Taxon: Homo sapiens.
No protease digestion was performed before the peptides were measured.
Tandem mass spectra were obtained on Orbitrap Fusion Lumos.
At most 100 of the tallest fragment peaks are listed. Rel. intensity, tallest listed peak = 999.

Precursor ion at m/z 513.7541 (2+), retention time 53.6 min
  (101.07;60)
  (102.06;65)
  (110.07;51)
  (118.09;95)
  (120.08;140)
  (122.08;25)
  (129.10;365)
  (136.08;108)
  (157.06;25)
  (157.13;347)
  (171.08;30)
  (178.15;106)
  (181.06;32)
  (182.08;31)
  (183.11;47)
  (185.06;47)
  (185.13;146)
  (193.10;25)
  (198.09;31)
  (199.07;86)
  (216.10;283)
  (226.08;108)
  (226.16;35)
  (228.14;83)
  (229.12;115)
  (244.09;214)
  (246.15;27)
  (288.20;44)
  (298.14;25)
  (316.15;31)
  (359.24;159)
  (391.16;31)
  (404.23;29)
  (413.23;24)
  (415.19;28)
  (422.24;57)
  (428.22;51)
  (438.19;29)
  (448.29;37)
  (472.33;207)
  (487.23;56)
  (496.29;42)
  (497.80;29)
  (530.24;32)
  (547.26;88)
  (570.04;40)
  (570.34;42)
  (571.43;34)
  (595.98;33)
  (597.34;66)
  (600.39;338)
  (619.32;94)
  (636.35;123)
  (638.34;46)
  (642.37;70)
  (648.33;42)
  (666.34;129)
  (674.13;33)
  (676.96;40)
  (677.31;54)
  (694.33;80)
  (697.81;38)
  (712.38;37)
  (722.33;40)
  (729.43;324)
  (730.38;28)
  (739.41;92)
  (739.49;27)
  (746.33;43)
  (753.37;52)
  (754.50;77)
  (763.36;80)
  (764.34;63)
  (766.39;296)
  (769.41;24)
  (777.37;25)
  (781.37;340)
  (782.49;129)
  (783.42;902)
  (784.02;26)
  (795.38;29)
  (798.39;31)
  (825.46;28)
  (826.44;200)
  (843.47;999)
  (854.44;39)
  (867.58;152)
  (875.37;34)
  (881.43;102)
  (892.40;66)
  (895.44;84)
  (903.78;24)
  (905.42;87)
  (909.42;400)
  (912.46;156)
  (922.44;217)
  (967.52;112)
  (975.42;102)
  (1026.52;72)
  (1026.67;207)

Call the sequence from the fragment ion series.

The neutral mass is 1025.494 Da for the 2+ precursor at m/z 513.7541.

y series, read from the C-terminus, starting from water plus a proton (19.018):
y1 118.09: +99.07 = V
y2 246.15: +128.06 = Q
y(n) 636.35: +390.20 = unidentified residues
y(n) 783.42: +147.07 = F
y(n) 912.46: +129.04 = E
From: last y ion; to: whole peptide (MH+); difference: 114.04 = N

b series, read from the N-terminus, starting from a proton (1.007):
b2 244.09: +243.08 = perhaps D + Q, or E + N, or G + W (order unknown)
b3 391.16: +147.07 = F
b4 547.26: +156.10 = R
b5 694.33: +147.07 = F
b6 781.37: +87.04 = S
b7 909.42: +128.05 = Q
Beyond the last b ion, up to the whole peptide (MH+, less water): 99.07 = V

The peptide assignment is NEFRFSQV, for which the calculated mass is 1025.493 Da.

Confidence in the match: almost certain
Fragment matches: 118.09 is y1 | 246.15 is y2 | 636.35 is y5 | 783.42 is y6 | 912.46 is y7 | 244.09 is b2 | 391.16 is b3 | 547.26 is b4 | 694.33 is b5 | 781.37 is b6 | 909.42 is b7 | 228.14 is y2-18 | 229.12 is y2-17 | 316.15 is y3-17 | 619.32 is y5-17 | 766.39 is y6-17 | 895.44 is y7-17 | 226.08 is b2-18 | 530.24 is b4-17 | 677.31 is b5-17 | 763.36 is b6-18 | 764.34 is b6-17 | 892.40 is b7-17 | 216.10 is a2 | 666.34 is a5 | 753.37 is a6 | 881.43 is a7 | 101.07 is Imm-Q | 102.06 is Imm-E | 120.08 is Imm-F
Likely also present: ALNEQIARL (2+, m/z 514.30): 185.13 is b2 | 288.20 is y2 | 359.24 is y3 | 428.22 is b4 | 472.33 is y4 | 600.39 is y5 | 729.43 is y6 | 843.47 is y7